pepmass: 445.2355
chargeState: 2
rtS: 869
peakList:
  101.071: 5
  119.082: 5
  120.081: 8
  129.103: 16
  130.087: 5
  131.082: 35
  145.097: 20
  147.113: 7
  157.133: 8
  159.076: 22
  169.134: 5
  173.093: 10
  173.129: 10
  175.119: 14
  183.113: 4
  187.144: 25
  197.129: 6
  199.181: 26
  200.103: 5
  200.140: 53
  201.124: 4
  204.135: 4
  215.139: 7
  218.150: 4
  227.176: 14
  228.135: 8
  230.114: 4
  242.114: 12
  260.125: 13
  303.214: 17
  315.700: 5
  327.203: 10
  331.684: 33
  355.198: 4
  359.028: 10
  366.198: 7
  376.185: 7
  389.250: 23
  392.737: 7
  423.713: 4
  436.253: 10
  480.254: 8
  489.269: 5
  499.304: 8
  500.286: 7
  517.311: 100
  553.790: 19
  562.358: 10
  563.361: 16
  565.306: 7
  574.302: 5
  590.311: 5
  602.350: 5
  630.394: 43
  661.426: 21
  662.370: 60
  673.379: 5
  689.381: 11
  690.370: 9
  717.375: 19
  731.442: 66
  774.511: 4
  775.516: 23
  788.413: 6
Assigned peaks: [(147.113, "y(1)"), (376.185, "y(3)"), (489.269, "y(4)"), (602.350, "y(5)"), (717.375, "y(6)"), (788.413, "y(7)"), (173.093, "b(2)"), (129.103, "y(1)-H2O"), (130.087, "y(1)-NH3"), (145.097, "a(2)"), (260.125, "a(3)")]
First choice: TADLINDK
Conf.: highly likely, 90%
Modified residues: none; Calculated monoisotopic mass: 888.4553 Da; Explained intensity: 12%; Backbone bonds with an ion: 6 of 7; From protein: DNA gyrase subunit A (gyrA, F0RHG5); Organism: Cellulophaga lytica
Apparently also in the isolation window: SATIQTIR, charge 2, m/z 445.26; its peaks: b(2) 159.076, y(1) 175.119, y(3) 389.250, y(4) 517.311, y(5) 630.394, y(6) 731.442

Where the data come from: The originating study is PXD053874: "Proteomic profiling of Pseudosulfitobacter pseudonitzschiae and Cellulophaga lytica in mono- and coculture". Organisms in this study: Cellulophaga lytica and Pseudosulfitobacter pseudonitzschiae. Sample details: material: cells from agar colonies; medium: RMAR agar (1.2% agar). Protein cleavage by trypsin. Note that the data were acquired on Orbitrap Exploris 480 with HCD fragmentation.